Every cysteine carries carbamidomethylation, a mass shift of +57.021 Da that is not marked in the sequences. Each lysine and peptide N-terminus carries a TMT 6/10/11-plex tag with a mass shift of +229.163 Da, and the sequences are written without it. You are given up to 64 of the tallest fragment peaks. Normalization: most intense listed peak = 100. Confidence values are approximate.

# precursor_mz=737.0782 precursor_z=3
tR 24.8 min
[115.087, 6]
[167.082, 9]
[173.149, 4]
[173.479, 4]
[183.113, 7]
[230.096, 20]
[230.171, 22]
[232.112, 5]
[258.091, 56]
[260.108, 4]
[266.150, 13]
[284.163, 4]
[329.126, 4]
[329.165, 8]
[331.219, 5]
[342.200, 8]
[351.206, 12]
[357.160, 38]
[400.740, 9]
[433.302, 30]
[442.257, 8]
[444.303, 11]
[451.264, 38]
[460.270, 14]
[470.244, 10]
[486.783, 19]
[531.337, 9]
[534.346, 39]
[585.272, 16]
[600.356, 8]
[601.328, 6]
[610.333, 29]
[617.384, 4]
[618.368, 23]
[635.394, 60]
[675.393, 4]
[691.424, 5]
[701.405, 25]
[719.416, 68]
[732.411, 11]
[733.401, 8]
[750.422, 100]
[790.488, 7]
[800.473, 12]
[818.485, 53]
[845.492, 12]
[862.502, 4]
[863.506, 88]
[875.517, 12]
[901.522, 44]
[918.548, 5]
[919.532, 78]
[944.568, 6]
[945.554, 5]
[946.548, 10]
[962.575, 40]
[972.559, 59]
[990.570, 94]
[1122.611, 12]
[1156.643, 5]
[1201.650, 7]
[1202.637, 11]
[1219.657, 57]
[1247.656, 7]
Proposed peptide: unassigned
Neutral mass: 2208.213 Da

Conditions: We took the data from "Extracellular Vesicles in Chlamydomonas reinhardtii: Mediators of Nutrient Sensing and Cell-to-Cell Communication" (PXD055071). Origin (species): Chlamydomonas reinhardtii. Digestion: trypsin. Instrument: Orbitrap Fusion (fragmentation by HCD).